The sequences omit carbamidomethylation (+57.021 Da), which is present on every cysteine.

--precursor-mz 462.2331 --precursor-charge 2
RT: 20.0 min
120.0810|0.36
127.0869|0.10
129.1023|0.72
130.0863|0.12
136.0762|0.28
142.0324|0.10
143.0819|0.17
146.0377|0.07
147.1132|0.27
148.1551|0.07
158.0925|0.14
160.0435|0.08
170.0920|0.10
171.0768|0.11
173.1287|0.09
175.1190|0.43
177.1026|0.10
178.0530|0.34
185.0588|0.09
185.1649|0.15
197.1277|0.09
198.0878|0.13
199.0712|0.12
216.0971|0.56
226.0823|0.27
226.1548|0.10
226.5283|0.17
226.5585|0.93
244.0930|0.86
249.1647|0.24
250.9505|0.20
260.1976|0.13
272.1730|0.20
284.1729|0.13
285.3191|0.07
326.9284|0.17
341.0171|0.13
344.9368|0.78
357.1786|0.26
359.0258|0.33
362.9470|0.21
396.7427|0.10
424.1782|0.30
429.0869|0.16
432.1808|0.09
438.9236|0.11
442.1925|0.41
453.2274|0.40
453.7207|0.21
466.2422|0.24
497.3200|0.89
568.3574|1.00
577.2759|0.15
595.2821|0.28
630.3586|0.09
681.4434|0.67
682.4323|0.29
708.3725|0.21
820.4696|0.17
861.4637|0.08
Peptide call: QSLEQYR
Est. probability: 90%
Calculated mass: 922.4508 Da | Mass error: +0.9 ppm | Backbone bonds with an ion: 4 of 6 | Source protein: Nonmuscle myosin heavy chain b (DAEQUDRAFT_732373, A0A165LNU6) | Residues: 1727-1733 | Measured neutral mass: 922.452 Da
Peak assignments:
y1	175.1190
y3	466.2422
y4	595.2821
y5	708.3725
b2	216.0971
y1-NH3	158.0925
y4-H2O	577.2759
b2-H2O	198.0878
b2-NH3	199.0712
precursor-H2O 2+	453.2274
precursor-NH3 2+	453.7207
Imm-Y	136.0762

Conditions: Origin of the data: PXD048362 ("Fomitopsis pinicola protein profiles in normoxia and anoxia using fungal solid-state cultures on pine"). Biological source: Fomitopsis pinicola. The digest was prepared with trypsin. The spectra were recorded on Orbitrap Exploris 480.